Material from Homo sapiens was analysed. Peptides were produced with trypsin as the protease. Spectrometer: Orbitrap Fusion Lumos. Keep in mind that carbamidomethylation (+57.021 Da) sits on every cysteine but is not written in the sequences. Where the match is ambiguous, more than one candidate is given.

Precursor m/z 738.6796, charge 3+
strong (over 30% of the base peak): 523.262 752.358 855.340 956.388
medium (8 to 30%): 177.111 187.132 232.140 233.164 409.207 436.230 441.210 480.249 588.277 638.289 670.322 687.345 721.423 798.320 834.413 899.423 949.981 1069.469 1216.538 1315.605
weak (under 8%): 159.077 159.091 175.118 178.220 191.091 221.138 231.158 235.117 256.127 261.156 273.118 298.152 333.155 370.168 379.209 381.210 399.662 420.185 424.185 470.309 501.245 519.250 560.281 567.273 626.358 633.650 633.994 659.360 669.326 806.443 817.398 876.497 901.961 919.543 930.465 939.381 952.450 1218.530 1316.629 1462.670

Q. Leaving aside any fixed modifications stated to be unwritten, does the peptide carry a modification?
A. Yes, as follows: cyclisation to pyroglutamate on the N-terminus.

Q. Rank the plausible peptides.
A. (pyro)-QSLPASNAFVFITGCDSGFGR
Match probability: 0.99

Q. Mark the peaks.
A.
956.388,y9
855.340,y8
523.262,y5
752.358,b8
1216.538,y11
1069.469,y10
638.289,y6
798.320,y7
588.277,internal PASNAF
409.207,b4
441.210,internal PASNA
1315.605,y12
899.423,b9
480.249,b5
232.140,y2
436.230,y4
273.118,internal ASN
370.168,internal PASN
1462.670,y13
175.118,y1
256.127,internal PAS
381.210,a4
420.185,internal SNAF
399.662,y7^2+
333.155,internal NAF
567.273,b6
379.209,y3
159.077,internal AS